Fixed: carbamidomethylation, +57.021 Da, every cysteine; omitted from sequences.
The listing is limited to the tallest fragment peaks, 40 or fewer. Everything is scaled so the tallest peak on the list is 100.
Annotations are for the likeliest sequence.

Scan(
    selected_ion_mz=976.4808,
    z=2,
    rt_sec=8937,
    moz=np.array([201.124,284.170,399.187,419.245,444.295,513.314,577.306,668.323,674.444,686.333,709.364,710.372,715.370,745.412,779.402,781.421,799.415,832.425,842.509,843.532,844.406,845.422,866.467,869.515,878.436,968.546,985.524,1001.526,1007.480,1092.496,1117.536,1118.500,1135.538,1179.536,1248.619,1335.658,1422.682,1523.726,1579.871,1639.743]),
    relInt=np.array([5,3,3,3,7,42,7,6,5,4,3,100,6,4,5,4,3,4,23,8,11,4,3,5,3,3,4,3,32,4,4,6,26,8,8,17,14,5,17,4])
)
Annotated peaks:
ion	m/z
y4	513.31
y6	715.37
y7	844.41
y8	1007.48
y9	1135.54
y10	1248.62
y11	1335.66
y11^2	668.32
y12	1422.68
y13	1523.73
b2	201.12
y9-18	1117.54
y9-17	1118.50
b7-18	686.33
b8-18	799.42
Peptide call: ISIDTSSIQYESDPQIR, very strong
Modified residues: none
Formula: C83H134N22O32
Share of listed intensity explained: 44%
Bonds covered: 10 of 16
Measured neutral mass: 1950.947 Da
Stretches of unproven order: I1-S2, I3-D4, S12-D13, P14-R17

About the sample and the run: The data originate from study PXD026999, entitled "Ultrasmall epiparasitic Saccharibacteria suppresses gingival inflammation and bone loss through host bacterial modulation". The sample was taken from Schaalia odontolytica. Recorded for this sample: material: cell wall; medium: brain heart infusion (BHI) broth; time: 24 h growth; extract: mutanolysin-released cell wall proteins. enzyme=trypsin. Instrument used: Orbitrap Fusion.